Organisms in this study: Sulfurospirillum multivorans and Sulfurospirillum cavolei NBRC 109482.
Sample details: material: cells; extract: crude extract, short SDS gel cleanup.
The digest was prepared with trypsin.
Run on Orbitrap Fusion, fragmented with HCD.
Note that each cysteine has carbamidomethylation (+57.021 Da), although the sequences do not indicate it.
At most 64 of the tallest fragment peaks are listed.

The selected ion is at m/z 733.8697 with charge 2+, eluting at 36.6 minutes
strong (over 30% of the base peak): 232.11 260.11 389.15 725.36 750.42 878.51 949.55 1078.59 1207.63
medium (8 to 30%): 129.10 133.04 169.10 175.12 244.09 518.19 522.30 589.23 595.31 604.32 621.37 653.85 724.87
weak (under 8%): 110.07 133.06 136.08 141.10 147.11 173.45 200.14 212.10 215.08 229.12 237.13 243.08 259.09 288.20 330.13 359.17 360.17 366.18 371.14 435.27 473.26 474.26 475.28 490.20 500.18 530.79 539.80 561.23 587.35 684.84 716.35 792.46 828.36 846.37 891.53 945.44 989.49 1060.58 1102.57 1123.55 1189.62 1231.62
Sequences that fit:
#1 CVEEAKEVSFIR - 0.99
Error: +0.9 ppm; Intensity explained: 85%; Bonds covered: 11 of 11; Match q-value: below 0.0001; Precursor neutral mass: 1465.725 Da; Order not shown by the fragments: none
Labelled peaks: {"y1+": 175.12, "y2+": 288.20, "y3+": 435.27, "y4+": 522.30, "y5+": 621.37, "y6+": 750.42, "y7+": 878.51, "y8+": 949.55, "y8++": 475.28, "y9+": 1078.59, "y9++": 539.80, "y10+": 1207.63, "y10++": 604.32, "y11++": 653.85, "b2+": 260.11, "b3+": 389.15, "b4+": 518.19, "b5+": 589.23, "b7+": 846.37, "b8+": 945.44, "y9-H2O+": 1060.58, "y9-H2O++": 530.79, "y10-H2O+": 1189.62, "y10-H2O++": 595.31, "b3-H2O+": 371.14, "b4-H2O+": 500.18, "b7-H2O+": 828.36, "a1+": 133.04, "a2+": 232.11, "a4+": 490.20, "a5+": 561.23, "prec-H2O++": 724.87, "prec-NH3++": 725.36, "int. AK": 200.14, "int. VE": 229.12, "int. EE": 259.09, "int. EEA": 330.13}